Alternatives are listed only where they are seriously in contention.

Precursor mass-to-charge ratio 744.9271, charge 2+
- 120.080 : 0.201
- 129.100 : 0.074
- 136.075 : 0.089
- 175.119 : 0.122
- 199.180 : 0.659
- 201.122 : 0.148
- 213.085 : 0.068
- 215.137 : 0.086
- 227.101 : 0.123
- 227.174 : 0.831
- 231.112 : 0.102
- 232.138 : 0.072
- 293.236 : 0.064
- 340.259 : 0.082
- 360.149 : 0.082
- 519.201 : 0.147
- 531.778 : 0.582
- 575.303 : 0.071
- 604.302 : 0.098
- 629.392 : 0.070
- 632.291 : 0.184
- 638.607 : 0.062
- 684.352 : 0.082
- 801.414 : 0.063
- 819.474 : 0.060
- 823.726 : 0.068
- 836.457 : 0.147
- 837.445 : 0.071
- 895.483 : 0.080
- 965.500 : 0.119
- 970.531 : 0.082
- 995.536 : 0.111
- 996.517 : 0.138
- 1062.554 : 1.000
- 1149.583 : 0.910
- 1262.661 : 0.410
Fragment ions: 175.119 = y_1 +R | 232.138 = y_2 +G | 836.457 = y_7 | 965.500 = y_8 +E | 1062.554 = y_9 +P | 531.778 = y_9++ | 1149.583 = y_10 +S | 575.303 = y_10++ | 1262.661 = y_11 +I | 227.174 = b_2 +IL | 340.259 = b_3 +I | 199.180 = a_2 | 201.122 = int IS | 227.101 = int PE | 136.075 = imm(Y)
Sequence: ILISPETNYLIGR
Chance of being right: 99%
Competing matches: none close
PTMs: none
Formula: C68H113N17O20
Calculated mass: 1487.8348 Da
Precursor mass error: +3.3 ppm
Intensity explained: 73%
Backbone bonds with an ion: 7 of 12
Protein: Protein pid-5 (pid-5, Q9GUI6)
Species: Caenorhabditis elegans
Measured neutral mass: 1487.840 Da
Stretches of unproven order: T7-I11

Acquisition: Sample from Caenorhabditis elegans. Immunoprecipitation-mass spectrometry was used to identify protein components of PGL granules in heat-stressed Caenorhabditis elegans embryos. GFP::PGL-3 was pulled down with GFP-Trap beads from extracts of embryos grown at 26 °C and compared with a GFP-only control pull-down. Sample conditions: material: embryos; treatment: heat stress (26 °C); extract: GFP-Trap immunoprecipitation. Enzyme: trypsin. MS/MS on Orbitrap Exploris 480, fragmentation by HCD.